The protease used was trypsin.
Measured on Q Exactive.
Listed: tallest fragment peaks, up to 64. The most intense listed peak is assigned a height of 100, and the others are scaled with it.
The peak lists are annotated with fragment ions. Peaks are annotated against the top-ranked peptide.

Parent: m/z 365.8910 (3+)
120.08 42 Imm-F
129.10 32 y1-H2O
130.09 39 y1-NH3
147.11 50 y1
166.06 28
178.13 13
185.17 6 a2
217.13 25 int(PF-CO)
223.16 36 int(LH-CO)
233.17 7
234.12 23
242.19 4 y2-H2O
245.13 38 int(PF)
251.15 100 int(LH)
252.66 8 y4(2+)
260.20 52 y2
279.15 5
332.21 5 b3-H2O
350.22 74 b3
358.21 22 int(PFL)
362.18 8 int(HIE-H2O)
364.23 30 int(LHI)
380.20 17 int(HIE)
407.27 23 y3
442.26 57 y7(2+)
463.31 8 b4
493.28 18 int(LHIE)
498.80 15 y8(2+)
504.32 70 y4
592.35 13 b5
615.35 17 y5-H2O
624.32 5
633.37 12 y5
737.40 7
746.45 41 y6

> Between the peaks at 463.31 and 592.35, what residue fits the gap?
Subtraction gives 129.04, which matches the residue mass of glutamate (E) (129.04).

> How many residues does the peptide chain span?
9 amino acid residues.

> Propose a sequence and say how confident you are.
VLHIEPFLK
Match probability: 0.99

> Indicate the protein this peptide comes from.
Multifunctional fusion protein (secF, Q57CH6), residues 525 to 533.

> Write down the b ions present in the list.
b3, b4 and b5.